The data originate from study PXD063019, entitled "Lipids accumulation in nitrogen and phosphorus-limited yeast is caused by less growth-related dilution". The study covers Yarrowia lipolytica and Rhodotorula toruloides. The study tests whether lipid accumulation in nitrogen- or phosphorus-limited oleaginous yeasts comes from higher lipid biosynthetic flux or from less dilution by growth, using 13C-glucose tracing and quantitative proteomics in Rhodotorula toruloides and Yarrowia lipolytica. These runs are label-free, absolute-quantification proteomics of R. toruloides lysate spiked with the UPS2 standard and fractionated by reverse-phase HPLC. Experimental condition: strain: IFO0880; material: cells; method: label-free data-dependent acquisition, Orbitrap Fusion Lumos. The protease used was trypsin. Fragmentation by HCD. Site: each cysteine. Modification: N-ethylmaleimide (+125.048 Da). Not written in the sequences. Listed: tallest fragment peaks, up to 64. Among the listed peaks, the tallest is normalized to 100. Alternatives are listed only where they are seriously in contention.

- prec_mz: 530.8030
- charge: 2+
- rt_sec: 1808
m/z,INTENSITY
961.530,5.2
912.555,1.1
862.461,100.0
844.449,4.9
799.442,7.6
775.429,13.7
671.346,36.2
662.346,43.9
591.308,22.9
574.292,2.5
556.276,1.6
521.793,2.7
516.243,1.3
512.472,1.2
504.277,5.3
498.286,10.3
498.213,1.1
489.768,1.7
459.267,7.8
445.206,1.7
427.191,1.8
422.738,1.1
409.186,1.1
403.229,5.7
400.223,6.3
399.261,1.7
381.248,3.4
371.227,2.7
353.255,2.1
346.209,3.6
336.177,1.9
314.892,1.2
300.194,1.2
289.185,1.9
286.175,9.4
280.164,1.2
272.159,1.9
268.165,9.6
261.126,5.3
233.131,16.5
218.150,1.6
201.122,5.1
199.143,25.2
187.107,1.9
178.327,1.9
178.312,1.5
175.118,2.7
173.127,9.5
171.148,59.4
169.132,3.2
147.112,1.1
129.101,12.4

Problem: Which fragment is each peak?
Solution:
  147.11 y1 +K
  218.15 y2 +A
  289.19 y3 +A
  346.21 y4 +G
  403.23 y5 +G
  504.28 y6 +T
  591.31 y7 +S
  662.35 y8 +A
  775.43 y9 +L
  862.46 y10 +S
  961.53 y11 +V
  199.14 b2 +VV
  286.18 b3 +S
  399.26 b4 +L
  129.10 y1-H2O
  201.12 y2-NH3
  272.16 y3-NH3
  844.45 y10-H2O
  268.17 b3-H2O
  381.25 b4-H2O
  171.15 a2
  521.79 precursor-H2O 2+
  187.11 internal VS
  371.23 internal VSLA

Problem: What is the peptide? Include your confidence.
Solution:
  VVSLASTGGAAK [0.99]

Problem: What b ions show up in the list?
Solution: b2, b3 and b4.

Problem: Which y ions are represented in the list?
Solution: y1, y2, y3, y4, y5, y6, y7, y8, y9, y10 and y11.

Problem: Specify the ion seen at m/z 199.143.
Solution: m/z: 199.143 | Ion: b2 | Description: the first 2 residues (VV), charge 1+